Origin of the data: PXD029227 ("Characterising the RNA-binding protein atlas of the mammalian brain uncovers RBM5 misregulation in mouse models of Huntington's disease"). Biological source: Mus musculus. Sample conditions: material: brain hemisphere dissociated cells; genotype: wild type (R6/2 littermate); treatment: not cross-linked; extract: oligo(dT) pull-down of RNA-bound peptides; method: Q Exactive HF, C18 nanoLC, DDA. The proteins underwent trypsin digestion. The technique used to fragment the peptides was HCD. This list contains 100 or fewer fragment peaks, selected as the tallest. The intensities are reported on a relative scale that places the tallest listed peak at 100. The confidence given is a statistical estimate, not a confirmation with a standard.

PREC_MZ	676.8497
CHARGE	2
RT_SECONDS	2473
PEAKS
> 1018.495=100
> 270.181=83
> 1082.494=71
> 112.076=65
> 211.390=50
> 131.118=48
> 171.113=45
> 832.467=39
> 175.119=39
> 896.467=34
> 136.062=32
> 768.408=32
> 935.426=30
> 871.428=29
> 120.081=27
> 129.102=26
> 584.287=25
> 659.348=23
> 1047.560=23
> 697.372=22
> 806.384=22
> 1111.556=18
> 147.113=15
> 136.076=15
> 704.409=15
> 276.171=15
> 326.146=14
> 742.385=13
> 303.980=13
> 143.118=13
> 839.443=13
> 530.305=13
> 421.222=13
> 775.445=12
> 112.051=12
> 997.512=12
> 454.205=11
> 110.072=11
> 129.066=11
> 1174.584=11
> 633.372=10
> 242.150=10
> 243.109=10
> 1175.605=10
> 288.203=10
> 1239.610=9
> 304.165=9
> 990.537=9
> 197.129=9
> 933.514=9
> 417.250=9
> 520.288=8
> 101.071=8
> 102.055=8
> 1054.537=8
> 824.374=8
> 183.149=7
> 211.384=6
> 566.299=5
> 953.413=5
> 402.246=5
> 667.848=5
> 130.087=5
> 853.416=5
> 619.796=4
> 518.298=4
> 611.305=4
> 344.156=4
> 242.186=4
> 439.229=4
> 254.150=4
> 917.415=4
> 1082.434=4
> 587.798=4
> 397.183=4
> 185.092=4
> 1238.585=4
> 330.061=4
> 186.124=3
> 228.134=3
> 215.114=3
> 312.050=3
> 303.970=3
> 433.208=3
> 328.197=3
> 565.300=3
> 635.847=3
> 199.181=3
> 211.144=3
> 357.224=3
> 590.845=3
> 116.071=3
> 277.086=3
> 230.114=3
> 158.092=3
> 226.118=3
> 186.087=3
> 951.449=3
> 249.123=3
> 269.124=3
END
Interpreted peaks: immonium Y (136.076); a_2 (143.118); y_1-NH3 (158.092); b_2 (171.113); y_1 (175.119); internal GAG (186.087); internal TGA (230.114); b_3 (242.150); internal GAGG (243.109); y_3-CH4SO (357.224); y_3 (421.222); b_6-H2O (439.229); y_4-CH4SO (520.288); y_4 (584.287); y_13-H2O^2+ (611.305); y_5-CH4SO (633.372); p-H2O^2+ (667.848); y_5 (697.372); y_6-CH4SO (704.409); y_6 (768.408); y_7-CH4SO (775.445); y_8-CH4SO (832.467); y_7 (839.443); y_8 (896.467); y_9-CH4SO (933.514); y_10-CH4SO (990.537); y_9 (997.512); y_11-CH4SO (1047.560); y_10 (1054.537); y_11 (1111.556); y_13 (1239.610)
Plausible peptides:
1. IGAGGTGAALYVM(+15.99)R [0.90]
Modified residues: oxidation on M13 | Precursor mass error: -5.2 ppm | Intensity explained: 33% | Protein match: Cytochrome c oxidase subunit NDUFA4 (Ndufa4, Q62425) | Position in protein: 22-35 | Organism: Mus musculus | Residues the ladder does not order: V12-M13